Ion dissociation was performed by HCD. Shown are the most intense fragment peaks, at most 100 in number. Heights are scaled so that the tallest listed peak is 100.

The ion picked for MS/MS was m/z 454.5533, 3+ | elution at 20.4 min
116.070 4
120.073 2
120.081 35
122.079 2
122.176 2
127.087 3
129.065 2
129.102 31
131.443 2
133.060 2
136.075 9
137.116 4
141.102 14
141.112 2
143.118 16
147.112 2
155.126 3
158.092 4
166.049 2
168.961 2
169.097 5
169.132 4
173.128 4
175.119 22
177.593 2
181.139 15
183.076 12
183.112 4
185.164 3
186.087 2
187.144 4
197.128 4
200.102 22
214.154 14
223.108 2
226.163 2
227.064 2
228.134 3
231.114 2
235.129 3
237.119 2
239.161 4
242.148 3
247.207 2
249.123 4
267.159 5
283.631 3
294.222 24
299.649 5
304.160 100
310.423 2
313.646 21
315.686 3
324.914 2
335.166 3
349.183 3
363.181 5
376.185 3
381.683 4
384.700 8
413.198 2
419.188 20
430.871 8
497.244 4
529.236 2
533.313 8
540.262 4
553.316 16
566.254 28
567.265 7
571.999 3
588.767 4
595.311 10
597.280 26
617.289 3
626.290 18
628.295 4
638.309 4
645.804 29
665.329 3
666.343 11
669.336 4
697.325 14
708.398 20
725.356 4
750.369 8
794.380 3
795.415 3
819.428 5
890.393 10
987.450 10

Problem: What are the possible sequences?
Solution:
1) APNREEVFDER	99%

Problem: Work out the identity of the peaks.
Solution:
120.081: immonium F
141.102: a2
158.092: y1-NH3
169.097: b2
175.119: y1
283.631: y4++
304.160: y2
376.185: EVF internal
419.188: y3
430.871: y10+++
497.244: PNRE internal
529.236: NREE internal
540.262: y8++
566.254: y4
588.767: y9-NH3++
597.280: y9++
626.290: PNREE internal
645.804: y10++
665.329: y5
697.325: b6
725.356: PNREEV internal